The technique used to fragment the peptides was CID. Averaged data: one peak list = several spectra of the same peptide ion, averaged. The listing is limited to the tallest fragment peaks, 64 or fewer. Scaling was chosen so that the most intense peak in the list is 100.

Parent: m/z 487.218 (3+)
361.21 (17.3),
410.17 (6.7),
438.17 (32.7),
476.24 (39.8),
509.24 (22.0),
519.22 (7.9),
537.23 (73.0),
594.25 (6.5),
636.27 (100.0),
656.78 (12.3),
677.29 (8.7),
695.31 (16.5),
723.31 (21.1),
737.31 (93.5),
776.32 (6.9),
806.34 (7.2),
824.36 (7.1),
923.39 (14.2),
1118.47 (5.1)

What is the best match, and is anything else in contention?
GHN[Deamidated]GAVWTC[Carbamidomethyl]DVSR (prob. 99%)

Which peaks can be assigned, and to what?
  361.21 y3
  476.24 y4
  636.27 y5
  737.31 y6
  923.39 y7
  438.17 b5
  537.23 b6
  723.31 b7
  824.36 b8
  519.22 b6-H2O
  806.34 b8-H2O
  410.17 a5
  509.24 a6
  695.31 a7

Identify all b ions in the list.
b5, b6, b7 and b8.

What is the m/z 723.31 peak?
That's b7 at m/z 723.31, in other words the first 7 residues (GHNGAVW), charge 1+.

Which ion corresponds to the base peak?
The ion y5 accounts for m/z 636.27: the last 5 residues (CDVSR), charge 1+.

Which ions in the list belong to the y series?
y3, y4, y5, y6 and y7.